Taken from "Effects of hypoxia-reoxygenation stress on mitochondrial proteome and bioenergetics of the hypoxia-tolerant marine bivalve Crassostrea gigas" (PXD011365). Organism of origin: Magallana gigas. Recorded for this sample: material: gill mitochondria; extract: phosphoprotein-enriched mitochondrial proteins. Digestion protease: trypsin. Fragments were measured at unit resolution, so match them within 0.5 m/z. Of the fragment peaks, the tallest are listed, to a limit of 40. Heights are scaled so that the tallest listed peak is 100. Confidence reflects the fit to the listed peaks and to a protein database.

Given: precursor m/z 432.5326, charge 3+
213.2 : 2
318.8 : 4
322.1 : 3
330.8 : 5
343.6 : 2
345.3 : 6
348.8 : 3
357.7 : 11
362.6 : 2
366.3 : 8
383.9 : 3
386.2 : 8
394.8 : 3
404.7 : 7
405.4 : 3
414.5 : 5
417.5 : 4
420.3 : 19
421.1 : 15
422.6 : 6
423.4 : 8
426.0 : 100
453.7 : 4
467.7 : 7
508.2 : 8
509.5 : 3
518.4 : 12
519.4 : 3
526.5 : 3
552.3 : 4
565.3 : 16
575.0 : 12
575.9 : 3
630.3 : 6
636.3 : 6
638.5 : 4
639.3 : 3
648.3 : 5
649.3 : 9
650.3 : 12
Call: FHC(cam)TNAGYTPK
Reliability: almost certain
Other candidates: none found
Modifications: carbamidomethylation on C3
Share of listed intensity explained: 46%
Cleavages seen: 6 of 10
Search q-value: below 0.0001
Neutral mass: 1294.576 Da
Order not shown by the fragments: H2-C3, T4-N5, T9-K11
Identified fragments:
  345.3 y3
  508.2 y4
  565.3 y5
  636.3 y6
  318.8 y6++
  426.0 y8++
  575.0 y10++
  330.8 b5++
  394.8 b7++